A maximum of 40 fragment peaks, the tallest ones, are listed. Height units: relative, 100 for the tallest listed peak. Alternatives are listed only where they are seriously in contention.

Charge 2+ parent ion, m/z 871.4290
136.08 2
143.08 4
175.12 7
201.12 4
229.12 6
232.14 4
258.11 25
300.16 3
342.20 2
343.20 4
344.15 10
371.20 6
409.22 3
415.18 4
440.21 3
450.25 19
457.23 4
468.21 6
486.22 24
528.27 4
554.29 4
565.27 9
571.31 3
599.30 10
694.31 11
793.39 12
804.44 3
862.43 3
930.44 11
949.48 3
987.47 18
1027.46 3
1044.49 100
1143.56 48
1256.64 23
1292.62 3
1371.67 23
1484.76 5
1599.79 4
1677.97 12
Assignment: AADLDLVGGHVEDAFGR (99%)
Precursor mass error: +0.2 ppm | Share of listed intensity explained: 93% | Bonds covered: 14 of 16 | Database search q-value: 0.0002 | Protein match: Thioredoxin (trxA1, A0ABY3YXZ8) | Protein positions: 258-274 | Taxon: Streptomyces rimosus | Measured neutral mass: 1740.843 Da
Interpreted peaks:
  175.12 y1 +R
  232.14 y2 +G
  450.25 y4 +AF
  565.27 y5 +D
  694.31 y6 +E
  793.39 y7 +V
  930.44 y8 +H
  987.47 y9 +G
  1044.49 y10 +G
  1143.56 y11 +V
  1256.64 y12 +L
  1371.67 y13 +D
  1484.76 y14 +L
  1599.79 y15 +D
  143.08 b2 +AA
  258.11 b3 +D
  371.20 b4 +L
  486.22 b5 +D
  599.30 b6 +L
  949.48 b10
  1292.62 b13 +VED
  1027.46 y10-NH3
  468.21 b5-H2O
  343.20 a4
  571.31 a6
  862.43 p-H2O++
  201.12 int. DL-CO
  229.12 int. DL
  300.16 int. ADL
  342.20 int. LDL
  344.15 int. DLD
  415.18 int. ADLD
  457.23 int. DLDL

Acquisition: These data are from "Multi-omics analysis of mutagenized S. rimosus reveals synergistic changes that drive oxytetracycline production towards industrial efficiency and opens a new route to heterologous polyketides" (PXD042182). Taxon: Streptomyces rimosus subsp. rimosus. Conditions of this sample: material: cells. Proteolytic enzyme: trypsin. What were the spectra measured on? Q Exactive HF. Processing: isotope clusters collapsed and converted to charge 1; other peaks left as measured.